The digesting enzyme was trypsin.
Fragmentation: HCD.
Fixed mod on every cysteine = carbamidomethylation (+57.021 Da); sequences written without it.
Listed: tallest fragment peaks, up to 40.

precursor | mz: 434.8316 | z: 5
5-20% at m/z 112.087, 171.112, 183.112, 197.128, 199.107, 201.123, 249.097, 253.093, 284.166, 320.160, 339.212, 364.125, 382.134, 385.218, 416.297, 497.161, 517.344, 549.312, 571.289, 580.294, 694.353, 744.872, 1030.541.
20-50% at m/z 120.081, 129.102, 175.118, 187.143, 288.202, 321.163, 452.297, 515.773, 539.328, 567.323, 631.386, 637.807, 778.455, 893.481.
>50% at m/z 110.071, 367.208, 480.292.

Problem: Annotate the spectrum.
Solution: {"imm(H)": 110.071, "imm(R-NH3)": 112.087, "imm(F)": 120.081, "PT-CO internal": 171.112, "y(1)": 175.118, "PT internal": 199.107, "a(2)": 201.123, "HD internal": 253.093, "b(5)-H2O++": 284.166, "y(2)": 288.202, "DEH-H2O internal": 364.125, "b(3)-H2O": 367.208, "DEH internal": 382.134, "b(3)": 385.218, "y(3)": 416.297, "b(4)-H2O": 480.292, "DEHD internal": 497.161, "y(8)++": 515.773, "y(4)": 517.344, "b(5)-H2O": 567.323, "y(9)-H2O++": 571.289, "y(9)++": 580.294, "y(5)": 631.386, "y(10)++": 637.807, "y(11)++": 694.353, "y(12)++": 744.872, "y(6)": 778.455, "y(7)": 893.481, "y(8)": 1030.541}

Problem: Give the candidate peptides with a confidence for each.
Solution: EVRLSPTIDEHDFNTKLR
Conf.: 0.99

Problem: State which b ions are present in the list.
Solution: b3.